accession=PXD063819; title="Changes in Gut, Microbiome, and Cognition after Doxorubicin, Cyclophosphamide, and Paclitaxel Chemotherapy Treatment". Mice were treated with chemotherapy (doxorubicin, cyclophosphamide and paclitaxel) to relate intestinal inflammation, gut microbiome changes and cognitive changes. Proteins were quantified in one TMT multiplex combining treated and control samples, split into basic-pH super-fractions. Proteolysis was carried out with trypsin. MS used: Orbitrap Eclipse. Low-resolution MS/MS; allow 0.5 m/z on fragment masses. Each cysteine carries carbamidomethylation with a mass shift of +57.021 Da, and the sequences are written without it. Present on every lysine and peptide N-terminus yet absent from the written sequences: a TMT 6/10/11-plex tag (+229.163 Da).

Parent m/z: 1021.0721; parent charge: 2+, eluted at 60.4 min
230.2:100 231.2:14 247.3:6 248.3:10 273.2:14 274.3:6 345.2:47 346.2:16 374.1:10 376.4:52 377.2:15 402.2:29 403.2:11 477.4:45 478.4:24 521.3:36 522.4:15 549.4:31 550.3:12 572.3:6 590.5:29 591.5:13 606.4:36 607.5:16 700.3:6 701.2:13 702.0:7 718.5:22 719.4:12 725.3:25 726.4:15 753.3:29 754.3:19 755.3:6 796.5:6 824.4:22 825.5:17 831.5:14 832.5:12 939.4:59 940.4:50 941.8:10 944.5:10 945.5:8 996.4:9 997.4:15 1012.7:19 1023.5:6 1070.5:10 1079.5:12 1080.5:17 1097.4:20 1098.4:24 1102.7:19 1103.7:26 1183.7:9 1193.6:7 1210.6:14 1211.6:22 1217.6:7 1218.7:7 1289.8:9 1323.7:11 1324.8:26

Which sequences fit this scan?
DGFGFADGTLLQLTK
Probability: 99%

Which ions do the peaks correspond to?
345.2 [b1] | 374.1 [a2] | 376.4 [y1] | 377.2 [y1 M+1] | 402.2 [b2] | 403.2 [b2 M+1] | 477.4 [y2] | 521.3 [a3] | 549.4 [b3] | 550.3 [b3 M+1] | 572.3 [y3-H2O] | 590.5 [y3] | 591.5 [y3 M+1] | 606.4 [b4] | 607.5 [b4 M+1] | 700.3 [y4-H2O] | 718.5 [y4] | 719.4 [y4 M+1] | 725.3 [a5] | 753.3 [b5] | 796.5 [a6] | 824.4 [b6] | 831.5 [y5] | 939.4 [b7] | 944.5 [y6] | 945.5 [y6 M+1] | 996.4 [b8] | 1079.5 [b9-H2O] | 1097.4 [b9] | 1102.7 [y8] | 1193.6 [b10-NH3] | 1210.6 [b10] | 1217.6 [y9] | 1323.7 [b11]

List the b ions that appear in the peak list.
b1, b2, b3, b4, b5, b6, b7, b8, b9, b10 and b11.

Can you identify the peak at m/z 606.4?
The peak at m/z 606.4 is assigned to b4, which represents the first 4 residues (DGFG), charge 1+.

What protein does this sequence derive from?
Ectonucleoside triphosphate diphosphohydrolase 5 (Entpd5, Q9WUZ9), residues 388 to 402.

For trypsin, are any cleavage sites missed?
Count: 0.